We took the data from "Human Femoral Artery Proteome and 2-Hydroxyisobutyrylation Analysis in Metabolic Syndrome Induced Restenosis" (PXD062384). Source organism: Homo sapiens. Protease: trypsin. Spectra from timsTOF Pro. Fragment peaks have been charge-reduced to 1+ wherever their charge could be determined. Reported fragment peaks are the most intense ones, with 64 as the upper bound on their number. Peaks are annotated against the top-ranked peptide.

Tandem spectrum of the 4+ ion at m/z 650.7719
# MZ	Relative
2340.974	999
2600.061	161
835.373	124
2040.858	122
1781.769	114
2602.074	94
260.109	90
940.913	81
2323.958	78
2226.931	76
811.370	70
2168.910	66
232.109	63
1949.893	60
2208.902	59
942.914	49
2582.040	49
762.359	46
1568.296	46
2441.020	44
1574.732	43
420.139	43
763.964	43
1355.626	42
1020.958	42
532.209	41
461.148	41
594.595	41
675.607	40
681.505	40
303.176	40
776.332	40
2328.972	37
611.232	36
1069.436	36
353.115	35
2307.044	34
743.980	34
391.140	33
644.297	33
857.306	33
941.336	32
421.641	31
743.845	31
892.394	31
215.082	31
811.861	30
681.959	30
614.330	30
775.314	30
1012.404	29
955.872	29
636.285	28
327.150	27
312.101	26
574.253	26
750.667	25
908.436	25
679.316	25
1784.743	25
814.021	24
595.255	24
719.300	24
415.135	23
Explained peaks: 303.176: y2; 835.373: y6; 1355.626: y11; 811.370: y13^2; 1781.769: y14; 594.595: y14^3; 940.913: y15^2; 2040.858: y16; 2168.910: y17; 2340.974: y19; 814.021: y20^3; 260.109: b2; 1012.404: y16-NH3^2; 2208.902: y18-NH3; 2323.958: y19-NH3; 415.135: b4-NH3; 232.109: a2; 2600.061: precursor; 420.139: int C(cam)VC(cam); 461.148: int N(deam)GQC(cam)
Possible sequences:
1) C(cam)VN(deam)GQC(cam)VC(cam)HEGFMGKDC(cam)KEQR, 0.90
2) C(cam)VNGQC(cam)VC(cam)HEGFMGKDC(cam)KEQR with an M+1 precursor, 0.05
Mods: carbamidomethylation on C1, deamidation on N3, carbamidomethylation on C6, carbamidomethylation on C8 and carbamidomethylation on C17
Intensity explained: 59%
Bonds covered: 10 of 20
Protein: Tenascin (TNC, P24821)
Position in protein: 542-562
Order taken from the database: N3-G4, H9-E10, G11-K15, D16-E19, Q20-R21